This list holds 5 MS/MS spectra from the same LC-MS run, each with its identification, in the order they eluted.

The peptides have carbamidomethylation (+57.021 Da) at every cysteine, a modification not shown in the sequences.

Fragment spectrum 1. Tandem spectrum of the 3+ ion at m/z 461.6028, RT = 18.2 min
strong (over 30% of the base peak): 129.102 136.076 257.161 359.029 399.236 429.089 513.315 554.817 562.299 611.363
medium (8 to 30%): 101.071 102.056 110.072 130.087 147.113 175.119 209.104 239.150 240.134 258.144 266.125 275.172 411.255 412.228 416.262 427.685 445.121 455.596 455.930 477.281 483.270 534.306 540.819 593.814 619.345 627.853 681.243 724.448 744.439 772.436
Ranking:
- RIEYPLKAHQK - 0.99
Explained intensity: 67%
Bond coverage: 8 of 10
Organism: Homo sapiens
Peaks accounted for:
  101.071 Imm-Q
  102.056 Imm-E
  110.072 Imm-H
  129.102 y1-H2O
  130.087 y1-NH3
  136.076 Imm-Y
  147.113 y1
  209.104 int. AH
  257.161 y2-H2O
  258.144 y2-NH3
  266.125 int. HQ
  275.172 y2
  399.236 b3
  411.255 y7 2+
  412.228 y3
  455.596 prec-H2O 3+
  455.930 prec-NH3 3+
  477.281 b8-H2O 2+
  483.270 y4
  534.306 a4
  554.817 b9 2+
  562.299 b4
  611.363 y5
  724.448 y6
  744.439 a6
  772.436 b6

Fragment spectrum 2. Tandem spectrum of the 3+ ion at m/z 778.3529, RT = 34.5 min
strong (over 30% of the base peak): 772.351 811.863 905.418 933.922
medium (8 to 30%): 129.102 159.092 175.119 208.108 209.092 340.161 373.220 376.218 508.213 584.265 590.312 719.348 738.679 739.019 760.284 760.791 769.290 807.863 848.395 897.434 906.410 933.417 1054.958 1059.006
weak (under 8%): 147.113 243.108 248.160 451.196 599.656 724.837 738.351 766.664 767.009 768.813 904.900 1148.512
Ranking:
- QPNQGWSSGKN(+0.98)GWGEEVDQTK - 0.99
Explained intensity: 66%
Bond coverage: 13 of 20
Organism: Homo sapiens
Peaks accounted for:
  129.102 y1-H2O
  147.113 y1
  159.092 Imm-W
  208.108 b2-H2O
  209.092 b2-NH3
  243.108 int. NQ
  248.160 y2
  340.161 b3
  376.218 y3
  451.196 b4-NH3
  508.213 b5-NH3
  584.265 b11-H2O 2+
  590.312 y5
  719.348 y6
  724.837 y13 2+
  772.351 prec-H2O 3+
  811.863 y15 2+
  848.395 y7
  904.900 y16 2+
  905.418 y8
  933.417 y17 2+
  933.922 y17 2+ iso1
  1148.512 y10

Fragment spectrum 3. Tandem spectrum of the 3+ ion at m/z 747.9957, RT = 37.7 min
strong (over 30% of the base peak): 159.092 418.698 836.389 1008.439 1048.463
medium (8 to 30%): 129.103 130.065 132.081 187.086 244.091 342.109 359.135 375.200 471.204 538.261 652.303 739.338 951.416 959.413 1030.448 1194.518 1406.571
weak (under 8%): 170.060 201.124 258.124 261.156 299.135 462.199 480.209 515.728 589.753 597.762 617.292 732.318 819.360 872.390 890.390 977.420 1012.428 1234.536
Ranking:
- KMEIDDGTSAWGDPSNYNNK - 0.99
Explained intensity: 86%
Bond coverage: 13 of 19
Organism: Homo sapiens
Peaks accounted for:
  129.103 y1-H2O
  159.092 Imm-W
  258.124 int. AW
  261.156 y2
  299.135 int. PSN
  359.135 int. WGD
  375.200 y3
  418.698 y7 2+
  462.199 int. PSNY
  480.209 b9-H2O 2+
  515.728 b10-H2O 2+
  538.261 y4
  597.762 y10 2+
  617.292 b5
  652.303 y5
  732.318 b6
  739.338 y6
  819.360 y7-NH3
  836.389 y7
  872.390 b8-H2O
  890.390 b8
  951.416 y8
  959.413 b9-H2O
  977.420 b9
  1008.439 y9
  1030.448 b10-H2O
  1048.463 b10
  1194.518 y10
  1234.536 b11

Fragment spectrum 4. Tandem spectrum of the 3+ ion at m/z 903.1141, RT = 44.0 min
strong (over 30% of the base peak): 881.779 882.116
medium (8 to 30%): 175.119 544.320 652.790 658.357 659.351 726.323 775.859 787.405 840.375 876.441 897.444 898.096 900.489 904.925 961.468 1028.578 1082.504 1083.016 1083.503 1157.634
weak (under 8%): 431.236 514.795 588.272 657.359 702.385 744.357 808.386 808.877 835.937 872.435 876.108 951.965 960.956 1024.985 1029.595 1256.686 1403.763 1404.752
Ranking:
- SNREEM(+15.99)KFHEFVEKLQDIQQR - 0.99
Explained intensity: 71%
Bond coverage: 11 of 20
Organism: Homo sapiens
Peaks accounted for:
  175.119 y1
  431.236 y3
  514.795 y8 2+
  544.320 y4
  588.272 b9 2+
  652.790 b10 2+
  659.351 y5
  702.385 y11 2+
  726.323 b11 2+
  775.859 b12 2+
  787.405 y6
  840.375 b13 2+
  881.779 prec-CH4SO 3+
  882.116 prec-CH4SO 3+ iso1
  897.444 prec-NH3 3+
  900.489 y7
  951.965 b15-H2O 2+
  960.956 b15 2+
  1024.985 b16 2+
  1028.578 y8
  1082.504 b17 2+
  1157.634 y9
  1256.686 y10
  1403.763 y11

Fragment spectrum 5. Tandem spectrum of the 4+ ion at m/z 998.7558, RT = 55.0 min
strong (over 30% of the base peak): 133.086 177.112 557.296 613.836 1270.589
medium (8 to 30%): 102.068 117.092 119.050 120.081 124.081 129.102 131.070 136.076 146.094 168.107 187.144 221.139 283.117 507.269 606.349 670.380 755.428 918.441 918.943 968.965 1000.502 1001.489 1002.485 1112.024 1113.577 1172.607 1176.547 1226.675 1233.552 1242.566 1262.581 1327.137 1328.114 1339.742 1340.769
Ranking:
- RGWGQLTSNLLLIGM(+15.99)EGNVTPAHYDEQQNFFAQIK - 0.90
Explained intensity: 49%
Bond coverage: 9 of 34
Organism: Homo sapiens
Peaks accounted for:
  120.081 Imm-F
  129.102 y1-H2O
  136.076 Imm-Y
  557.296 b10 2+
  606.349 y5
  613.836 b11 2+
  670.380 b12 2+
  755.428 b14 2+
  918.441 y15 2+
  918.943 y15 2+ iso1
  968.965 y16 2+
  1000.502 b9
  1113.577 b10
  1226.675 b11
  1233.552 y21-NH3 2+
  1270.589 y22 2+
  1327.137 y23 2+
  1339.742 b12

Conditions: The sample originates from Homo sapiens. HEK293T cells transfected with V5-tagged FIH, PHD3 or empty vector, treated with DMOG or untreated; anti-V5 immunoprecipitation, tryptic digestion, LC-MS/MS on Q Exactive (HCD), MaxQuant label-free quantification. Conditions of this sample: strain: HEK293T; medium: DMEM with 10% fetal calf serum and 2 mM glutamine; method: Q Exactive, HCD, label-free. Proteins were digested with trypsin. Method used for fragmentation: HCD.